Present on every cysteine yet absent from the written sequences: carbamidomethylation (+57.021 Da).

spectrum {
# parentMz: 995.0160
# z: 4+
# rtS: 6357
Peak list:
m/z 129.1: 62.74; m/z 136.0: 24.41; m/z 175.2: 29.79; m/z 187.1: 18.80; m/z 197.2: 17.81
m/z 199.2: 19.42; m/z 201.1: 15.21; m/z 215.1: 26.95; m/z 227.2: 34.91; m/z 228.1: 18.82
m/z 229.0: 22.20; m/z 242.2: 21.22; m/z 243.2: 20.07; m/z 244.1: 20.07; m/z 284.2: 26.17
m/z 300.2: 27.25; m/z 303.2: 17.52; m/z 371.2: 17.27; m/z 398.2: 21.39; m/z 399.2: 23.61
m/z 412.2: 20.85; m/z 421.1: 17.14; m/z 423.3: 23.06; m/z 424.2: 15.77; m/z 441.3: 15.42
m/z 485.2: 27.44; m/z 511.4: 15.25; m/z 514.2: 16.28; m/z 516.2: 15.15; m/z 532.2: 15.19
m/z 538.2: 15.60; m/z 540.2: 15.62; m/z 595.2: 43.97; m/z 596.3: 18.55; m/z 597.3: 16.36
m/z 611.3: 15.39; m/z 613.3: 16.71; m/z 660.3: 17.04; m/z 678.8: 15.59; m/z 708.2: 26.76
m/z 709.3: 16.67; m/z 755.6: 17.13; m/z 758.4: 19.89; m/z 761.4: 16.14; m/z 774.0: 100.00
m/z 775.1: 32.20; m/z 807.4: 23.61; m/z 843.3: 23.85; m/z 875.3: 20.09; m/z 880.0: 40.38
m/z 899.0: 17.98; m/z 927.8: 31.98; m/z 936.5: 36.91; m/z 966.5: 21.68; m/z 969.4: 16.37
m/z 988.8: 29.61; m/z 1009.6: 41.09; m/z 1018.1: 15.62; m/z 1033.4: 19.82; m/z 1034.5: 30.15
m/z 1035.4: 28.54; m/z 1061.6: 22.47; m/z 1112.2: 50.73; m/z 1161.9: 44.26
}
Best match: LDAVYQMHDVVGLINQYYGLSLKPADVVNTEIDRK (probable)
Elemental formula: C178H282N46O55S; Precursor error: -1.4 ppm; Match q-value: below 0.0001; Taxon: Salmonella phage; Precursor neutral mass: 3976.035 Da; Residues the ladder does not order: L1-D2, Y5-Q16, G19-A25, D26-V28, E31-D33, R34-K35
Fragment ions: [(303.2, "y2"), (660.3, "y5"), (761.4, "y6"), (875.3, "y7"), (595.2, "y10++"), (927.8, "y17++"), (1009.6, "y18++"), (229.0, "b2"), (300.2, "b3"), (399.2, "b4"), (899.0, "b16++"), (129.1, "y1-H2O"), (514.2, "y4-NH3"), (201.1, "a2"), (136.0, "imm. Y")]

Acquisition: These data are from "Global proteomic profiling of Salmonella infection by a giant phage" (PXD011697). Sample source (organism): Salmonella phage SPN3US. Sample details: material: cells; medium: M9CA medium with glucose. Peptides were produced with trypsin as the protease. Mass spectrometer: Orbitrap Fusion Lumos. The fragment scans are low resolution (about ±0.5 m/z).